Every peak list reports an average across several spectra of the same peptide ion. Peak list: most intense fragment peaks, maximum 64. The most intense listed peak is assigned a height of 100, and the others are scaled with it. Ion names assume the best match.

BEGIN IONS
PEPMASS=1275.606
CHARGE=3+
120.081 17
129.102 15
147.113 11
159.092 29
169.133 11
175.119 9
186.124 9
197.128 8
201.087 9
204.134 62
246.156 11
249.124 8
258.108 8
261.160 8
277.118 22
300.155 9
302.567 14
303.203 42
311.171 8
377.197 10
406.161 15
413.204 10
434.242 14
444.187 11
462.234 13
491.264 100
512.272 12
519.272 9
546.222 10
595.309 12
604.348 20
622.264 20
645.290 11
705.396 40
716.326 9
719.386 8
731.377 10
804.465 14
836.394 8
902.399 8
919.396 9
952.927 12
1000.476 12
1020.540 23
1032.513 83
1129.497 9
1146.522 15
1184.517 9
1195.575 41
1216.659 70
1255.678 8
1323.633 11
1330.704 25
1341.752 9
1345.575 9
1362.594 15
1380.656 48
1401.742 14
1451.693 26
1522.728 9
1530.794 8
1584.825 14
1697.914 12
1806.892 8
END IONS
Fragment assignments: y1 at 147.113, y2 at 204.134, y3 at 303.203, y4 at 434.242, y5 at 491.264, y6 at 604.348, y7 at 705.396, y8 at 804.465, y10 at 1020.540, y12 at 1216.659, y13 at 1330.704, y14 at 1401.742, y15 at 1530.794, y17 at 1806.892, b4 at 462.234, b5 at 622.264, b8 at 919.396, y1-H2O at 129.102, y2-H2O at 186.124, b10-H2O at 1129.497, b12-H2O at 1345.575, PV-CO internal at 169.133, PV internal at 197.128, EA internal at 201.087, FE-CO internal at 249.124, EQ internal at 258.108, IF internal at 261.160, FE internal at 277.118, AN[Deamidated]L internal at 300.155, NPV internal at 311.171, FEE internal at 406.161, PVSE internal at 413.204, WEQ internal at 444.187, PVSEV internal at 512.272, Imm-F at 120.081, Imm-W at 159.092
Putative IDs:
  FSLNC[Carbamidomethyl]PEAN[Deamidated]LSEWEQVIFEEANPVSEVTIGMVGK (0.90)
  FSLNC[Carbamidomethyl]PEANLSEWEQ[Deamidated]VIFEEANPVSEVTIGMVGK (0.10)
Chemical formula: C169H258N40O57S2
Calculated mass: 3823.7961 Da
Intensity explained: 61%
From protein: CTP synthase (pyrG, P0A7E5)
Residues: 264-297
Organism: Escherichia coli

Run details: Sample organism: Escherichia coli. The experiment used HCD for fragmentation.